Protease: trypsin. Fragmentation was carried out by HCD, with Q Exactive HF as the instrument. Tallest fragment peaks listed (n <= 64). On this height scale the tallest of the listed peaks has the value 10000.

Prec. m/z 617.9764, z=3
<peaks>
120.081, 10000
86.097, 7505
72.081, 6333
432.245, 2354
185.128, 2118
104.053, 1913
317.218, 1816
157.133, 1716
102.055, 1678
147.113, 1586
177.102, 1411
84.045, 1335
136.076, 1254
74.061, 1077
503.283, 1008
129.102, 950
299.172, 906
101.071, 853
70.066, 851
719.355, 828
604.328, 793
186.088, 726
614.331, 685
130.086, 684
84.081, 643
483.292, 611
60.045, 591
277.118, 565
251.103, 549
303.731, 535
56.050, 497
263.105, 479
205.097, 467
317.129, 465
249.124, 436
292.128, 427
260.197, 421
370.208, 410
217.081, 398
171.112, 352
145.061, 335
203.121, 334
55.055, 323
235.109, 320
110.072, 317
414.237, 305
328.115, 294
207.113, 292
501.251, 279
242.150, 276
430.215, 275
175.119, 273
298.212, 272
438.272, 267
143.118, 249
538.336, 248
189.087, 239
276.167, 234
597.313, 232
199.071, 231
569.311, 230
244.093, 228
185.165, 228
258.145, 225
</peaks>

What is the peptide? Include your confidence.
LALGQMVSGFEDTADGIK
Assignment confidence: 0.99

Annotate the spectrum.
- 60.05: imm S
- 72.08: imm V
- 74.06: y1^2
- 84.05: imm E-H2O
- 84.08: imm K-NH3
- 86.10: imm L/I
- 101.07: imm Q
- 102.06: imm E
- 104.05: imm M
- 120.08: imm F
- 129.10: y1-H2O
- 130.09: y1-NH3
- 143.12: int. LG-CO
- 145.06: int. SG
- 147.11: y1
- 157.13: a2
- 171.11: int. LG
- 177.10: int. GF-CO
- 185.13: b2
- 186.09: int. GQ
- 189.09: int. DT-CO
- 199.07: int. DT-H2O
- 205.10: int. GF
- 217.08: int. DT
- 242.15: int. ALG
- 244.09: int. ADG
- 249.12: int. FE-CO
- 260.20: y2
- 277.12: int. FE
- 292.13: int. SGF
- 298.21: b3
- 299.17: int. LGQ
- 317.13: int. GQM
- 317.22: y3
- 370.21: int. ALGQ
- 414.24: y4-H2O
- 430.22: int. LGQM
- 432.25: y4
- 483.29: b5
- 503.28: y5
- 604.33: y6
- 614.33: b6
- 719.36: y7

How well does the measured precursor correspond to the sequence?
That is an error of -0.6 ppm, since the calculated m/z is 617.9767.